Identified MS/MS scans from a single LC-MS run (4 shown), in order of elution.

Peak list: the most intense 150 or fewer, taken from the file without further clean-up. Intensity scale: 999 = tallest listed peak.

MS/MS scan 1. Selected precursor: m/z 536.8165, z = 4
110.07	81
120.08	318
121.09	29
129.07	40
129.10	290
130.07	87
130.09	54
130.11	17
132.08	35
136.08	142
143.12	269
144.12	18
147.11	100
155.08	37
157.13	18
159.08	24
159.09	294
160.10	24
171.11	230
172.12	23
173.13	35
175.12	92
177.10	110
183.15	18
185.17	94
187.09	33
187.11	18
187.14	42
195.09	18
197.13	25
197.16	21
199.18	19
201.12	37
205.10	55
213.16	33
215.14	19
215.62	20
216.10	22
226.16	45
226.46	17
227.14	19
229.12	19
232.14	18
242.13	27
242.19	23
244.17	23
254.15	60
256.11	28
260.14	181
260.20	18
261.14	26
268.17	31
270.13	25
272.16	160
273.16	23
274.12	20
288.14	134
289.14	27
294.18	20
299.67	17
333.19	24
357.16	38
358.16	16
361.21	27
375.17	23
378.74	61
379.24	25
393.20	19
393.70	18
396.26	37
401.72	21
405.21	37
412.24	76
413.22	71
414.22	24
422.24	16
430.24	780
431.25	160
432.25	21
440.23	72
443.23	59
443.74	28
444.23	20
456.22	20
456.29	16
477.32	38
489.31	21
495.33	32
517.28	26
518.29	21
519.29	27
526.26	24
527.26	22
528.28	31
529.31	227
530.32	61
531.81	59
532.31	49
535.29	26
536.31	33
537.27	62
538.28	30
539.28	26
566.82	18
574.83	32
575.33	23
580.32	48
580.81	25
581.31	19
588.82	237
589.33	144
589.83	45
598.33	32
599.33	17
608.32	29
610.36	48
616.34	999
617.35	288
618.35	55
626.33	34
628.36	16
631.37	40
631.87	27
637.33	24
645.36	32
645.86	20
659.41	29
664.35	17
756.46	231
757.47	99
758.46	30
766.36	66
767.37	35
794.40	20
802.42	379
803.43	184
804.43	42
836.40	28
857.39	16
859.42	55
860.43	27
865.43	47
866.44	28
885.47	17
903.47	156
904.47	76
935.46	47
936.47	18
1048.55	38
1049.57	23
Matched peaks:
- 147.11: y1
- 361.21: y3
- 489.31: y4
- 659.41: y6
- 756.46: y7
- 378.74: y7^2
- 242.19: b2
- 531.81: b9^2
- 588.82: b10^2
- 645.36: b11^2
- 129.10: y1-H2O
- 130.09: y1-NH3
- 110.07: immonium H
- 130.11: y1-H2O iso1
- 379.24: y7^2 iso1
- 532.31: b9^2 iso1
- 589.33: b10^2 iso1
- 589.83: b10^2 iso2
- 645.86: b11^2 iso1
- 757.47: y7 iso1
Suggested sequence: KIVDVLHEQNIVPGIKVDK, 0.90
Mods: none
Precursor error: +0.2 ppm
Intensity explained: 16%
Further peaks fit a co-eluting peptide: GLTWSVPTGR [z=2] - b2 171.11, y1 175.12, y2 232.14, b3 272.16, y3 333.19, y4 430.24, y5 529.31, y6 616.34, y7 802.42, y8 903.47

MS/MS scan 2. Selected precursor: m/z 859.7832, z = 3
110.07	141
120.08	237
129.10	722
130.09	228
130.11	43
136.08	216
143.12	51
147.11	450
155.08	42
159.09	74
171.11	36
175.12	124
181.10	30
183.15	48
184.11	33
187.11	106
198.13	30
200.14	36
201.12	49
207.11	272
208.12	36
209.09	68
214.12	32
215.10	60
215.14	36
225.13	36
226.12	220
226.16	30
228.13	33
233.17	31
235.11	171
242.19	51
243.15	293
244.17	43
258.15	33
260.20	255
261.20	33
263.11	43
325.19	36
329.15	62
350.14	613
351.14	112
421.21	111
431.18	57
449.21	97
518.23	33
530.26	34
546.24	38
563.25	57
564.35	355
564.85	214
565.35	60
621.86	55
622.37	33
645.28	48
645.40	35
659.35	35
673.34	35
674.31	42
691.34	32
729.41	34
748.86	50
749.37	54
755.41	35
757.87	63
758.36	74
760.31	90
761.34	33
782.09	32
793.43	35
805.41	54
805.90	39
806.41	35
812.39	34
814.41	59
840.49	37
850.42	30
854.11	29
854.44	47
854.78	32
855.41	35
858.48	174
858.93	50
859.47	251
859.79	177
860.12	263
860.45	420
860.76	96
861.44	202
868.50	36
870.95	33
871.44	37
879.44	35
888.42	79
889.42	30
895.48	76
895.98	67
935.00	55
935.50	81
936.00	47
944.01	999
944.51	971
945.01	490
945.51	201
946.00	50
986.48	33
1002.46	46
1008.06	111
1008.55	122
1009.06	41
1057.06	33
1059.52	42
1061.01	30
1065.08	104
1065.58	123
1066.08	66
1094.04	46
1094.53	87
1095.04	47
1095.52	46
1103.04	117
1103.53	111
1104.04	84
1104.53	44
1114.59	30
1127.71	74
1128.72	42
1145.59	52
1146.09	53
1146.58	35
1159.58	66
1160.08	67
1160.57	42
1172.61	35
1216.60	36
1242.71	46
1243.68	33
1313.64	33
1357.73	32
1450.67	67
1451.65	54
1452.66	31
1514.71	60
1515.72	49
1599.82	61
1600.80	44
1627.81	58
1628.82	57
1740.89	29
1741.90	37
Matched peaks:
- 147.11: y1
- 260.20: y2
- 645.40: y7
- 1127.71: y12
- 564.35: y12^2
- 1242.71: y13
- 621.86: y13^2
- 1357.73: y14
- 793.43: y16^2
- 895.48: y18^2
- 944.01: y19^2
- 1008.06: y20^2
- 1065.08: y21^2
- 1114.59: y22^2
- 235.11: b2
- 350.14: b3
- 449.21: b4
- 563.25: b5
- 691.34: b6
- 1450.67: b13
- 1059.52: b21^2
- 1103.04: b22^2
- 1159.58: b23^2
- 129.10: y1-H2O
- 130.09: y1-NH3
- 242.19: y2-H2O
- 840.49: y10-H2O
- 935.00: y19-H2O^2
- 935.50: y19-NH3^2
- 673.34: b6-H2O
- 674.31: b6-NH3
- 1094.04: b22-H2O^2
- 1094.53: b22-NH3^2
- 207.11: a2
- 421.21: a4
- 854.11: p-NH3^3
- 859.79: p^3
- 143.12: VA-CO internal
- 155.08: PG internal
- 171.11: VA internal
- 187.11: DV-CO internal
- 201.12: SI internal
- 214.12: VN internal
- 215.10: DV internal
- 226.16: KP internal
- 228.13: GVA internal
- 243.15: NK internal
- 258.15: GSI internal
- 263.11: FD internal
- 329.15: DVN internal
- 530.26: PGFEV internal
- 120.08: immonium F
- 130.11: y1-H2O iso1
- 208.12: a2 iso1
- 261.20: y2 iso1
- 351.14: b3 iso1
- 564.85: y12^2 iso1
- 565.35: y12^2 iso2
- 622.37: y13^2 iso1
- 854.44: p-NH3^3 iso1
- 860.12: p^3 iso1
- 860.45: p^3 iso2
- 895.98: y18^2 iso1
- 936.00: y19-NH3^2 iso1
- 944.51: y19^2 iso1
- 945.01: y19^2 iso2
- 945.51: y19^2 iso3
- 1008.55: y20^2 iso1
- 1009.06: y20^2 iso2
- 1065.58: y21^2 iso1
- 1066.08: y21^2 iso2
- 1095.04: b22-NH3^2 iso1
- 1103.53: b22^2 iso1
- 1104.04: b22^2 iso2
- 1104.53: b22^2 iso3
- 1128.72: y12 iso1
- 1160.08: b23^2 iso1
- 1160.57: b23^2 iso2
Suggested sequence: SFDVNKPGFEVDDIRGGVAGGSILK, 0.99
Mods: none
Precursor error: +1.7 ppm
Intensity explained: 72%

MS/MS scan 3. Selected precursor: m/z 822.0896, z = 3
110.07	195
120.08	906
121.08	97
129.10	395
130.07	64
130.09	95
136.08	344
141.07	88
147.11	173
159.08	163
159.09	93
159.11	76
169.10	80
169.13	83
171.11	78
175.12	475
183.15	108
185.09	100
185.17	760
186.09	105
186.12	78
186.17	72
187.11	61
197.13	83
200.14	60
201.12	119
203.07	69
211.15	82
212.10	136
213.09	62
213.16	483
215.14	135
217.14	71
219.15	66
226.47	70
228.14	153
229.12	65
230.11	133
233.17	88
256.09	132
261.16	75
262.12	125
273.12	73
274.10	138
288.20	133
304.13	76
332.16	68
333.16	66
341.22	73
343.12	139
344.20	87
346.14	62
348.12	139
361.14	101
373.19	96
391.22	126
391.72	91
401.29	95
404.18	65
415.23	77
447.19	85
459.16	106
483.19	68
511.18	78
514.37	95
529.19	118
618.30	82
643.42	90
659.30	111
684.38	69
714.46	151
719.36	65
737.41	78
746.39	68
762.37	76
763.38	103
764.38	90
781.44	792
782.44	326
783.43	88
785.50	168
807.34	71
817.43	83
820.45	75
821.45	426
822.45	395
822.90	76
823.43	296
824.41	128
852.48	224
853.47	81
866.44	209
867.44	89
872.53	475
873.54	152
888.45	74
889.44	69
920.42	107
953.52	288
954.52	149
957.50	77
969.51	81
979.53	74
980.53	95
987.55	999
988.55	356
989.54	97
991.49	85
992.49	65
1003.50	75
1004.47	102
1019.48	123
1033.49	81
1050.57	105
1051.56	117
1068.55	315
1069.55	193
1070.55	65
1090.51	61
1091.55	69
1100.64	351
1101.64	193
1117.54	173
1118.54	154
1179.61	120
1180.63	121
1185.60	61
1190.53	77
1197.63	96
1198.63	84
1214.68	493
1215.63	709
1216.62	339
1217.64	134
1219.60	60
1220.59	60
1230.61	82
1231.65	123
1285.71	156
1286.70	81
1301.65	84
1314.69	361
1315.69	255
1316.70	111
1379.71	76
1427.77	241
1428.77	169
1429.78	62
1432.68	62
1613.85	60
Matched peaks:
- 175.12: y1
- 288.20: y2
- 684.38: y6
- 781.44: y7
- 391.22: y7^2
- 852.48: y8
- 953.52: y9
- 1068.55: y10
- 1314.69: y12
- 1427.77: y13
- 213.16: b2
- 341.22: b3
- 186.12: y3-H2O^2
- 1003.50: y18-NH3^2
- 920.42: b8-H2O
- 1019.48: b9-H2O
- 1231.65: b11-H2O
- 1379.71: b12-NH3
- 185.17: a2
- 141.07: TG-H2O internal
- 159.08: TG internal
- 159.11: SV-CO internal
- 169.10: AP internal
- 187.11: SV internal
- 197.13: TL-H2O internal
- 200.14: VQ-CO internal
- 212.10: QT-H2O internal
- 215.14: TL internal
- 228.14: VQ internal
- 230.11: QT internal
- 110.07: immonium H
- 120.08: immonium F
- 136.08: immonium Y
- 121.08: immonium F iso1
- 186.17: a2 iso1
- 391.72: y7^2 iso1
- 782.44: y7 iso1
- 954.52: y9 iso1
- 1069.55: y10 iso1
- 1070.55: y10 iso2
- 1315.69: y12 iso1
- 1316.70: y12 iso2
- 1428.77: y13 iso1
- 1429.78: y13 iso2
Suggested sequence: LVQTMDYSVIVFDTAPTGHTLR, 0.99
Mods: none
Precursor error: +0.1 ppm
Intensity explained: 39%

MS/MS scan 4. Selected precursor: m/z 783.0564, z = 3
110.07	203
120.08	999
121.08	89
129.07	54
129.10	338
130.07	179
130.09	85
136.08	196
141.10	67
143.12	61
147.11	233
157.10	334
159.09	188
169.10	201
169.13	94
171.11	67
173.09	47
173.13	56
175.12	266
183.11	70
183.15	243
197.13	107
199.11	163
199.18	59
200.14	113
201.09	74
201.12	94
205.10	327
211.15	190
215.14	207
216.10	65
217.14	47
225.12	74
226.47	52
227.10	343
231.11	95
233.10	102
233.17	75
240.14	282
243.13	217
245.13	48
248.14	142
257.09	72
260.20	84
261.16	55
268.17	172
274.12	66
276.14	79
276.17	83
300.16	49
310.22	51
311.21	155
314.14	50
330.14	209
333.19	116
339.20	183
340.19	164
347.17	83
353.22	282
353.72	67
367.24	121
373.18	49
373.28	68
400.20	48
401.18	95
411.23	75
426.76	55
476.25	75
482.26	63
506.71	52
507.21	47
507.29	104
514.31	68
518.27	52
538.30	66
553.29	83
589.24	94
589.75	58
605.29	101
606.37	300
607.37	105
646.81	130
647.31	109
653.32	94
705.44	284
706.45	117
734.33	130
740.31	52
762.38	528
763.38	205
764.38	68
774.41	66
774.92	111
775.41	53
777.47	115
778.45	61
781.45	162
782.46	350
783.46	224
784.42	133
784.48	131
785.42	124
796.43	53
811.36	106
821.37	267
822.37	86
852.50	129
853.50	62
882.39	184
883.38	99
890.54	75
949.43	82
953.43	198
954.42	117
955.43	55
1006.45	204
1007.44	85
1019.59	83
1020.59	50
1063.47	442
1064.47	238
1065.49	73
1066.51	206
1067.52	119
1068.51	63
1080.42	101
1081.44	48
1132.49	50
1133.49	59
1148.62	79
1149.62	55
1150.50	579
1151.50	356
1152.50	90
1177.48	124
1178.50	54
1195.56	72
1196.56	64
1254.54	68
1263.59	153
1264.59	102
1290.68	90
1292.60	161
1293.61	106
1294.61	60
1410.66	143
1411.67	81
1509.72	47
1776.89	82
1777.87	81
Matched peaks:
- 175.12: y1
- 276.17: y2
- 476.25: y4
- 605.29: y5
- 734.33: y6
- 821.37: y7
- 949.43: y8
- 1006.45: y9
- 1063.47: y10
- 1150.50: y11
- 1263.59: y12
- 1410.66: y13
- 1509.72: y14
- 1776.89: y17
- 233.10: b2
- 330.14: b3
- 401.18: b4
- 1132.49: y11-H2O
- 1133.49: y11-NH3
- 553.29: b6-H2O
- 205.10: a2
- 240.14: PAA internal
- 268.17: AVP internal
- 367.24: VPAV internal
- 507.29: PAAVPA internal
- 514.31: PAVVF internal
- 120.08: immonium F
- 121.08: immonium F iso1
- 822.37: y7 iso1
- 1064.47: y10 iso1
- 1151.50: y11 iso1
- 1152.50: y11 iso2
- 1264.59: y12 iso1
- 1411.67: y13 iso1
Suggested sequence: TMPAAVPAVVFLSGGQSEEEATR, 0.99
Mods: none
Precursor error: -2.2 ppm
Intensity explained: 32%
Further peaks fit a co-eluting peptide: QFAAEEISSMVLIK [z=2] - y1 147.11, y2 260.20, b2 276.14, b3 347.17, y3 373.28, y8 890.54, y9 1019.59

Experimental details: Digested with trypsin. Ions fragmented via HCD.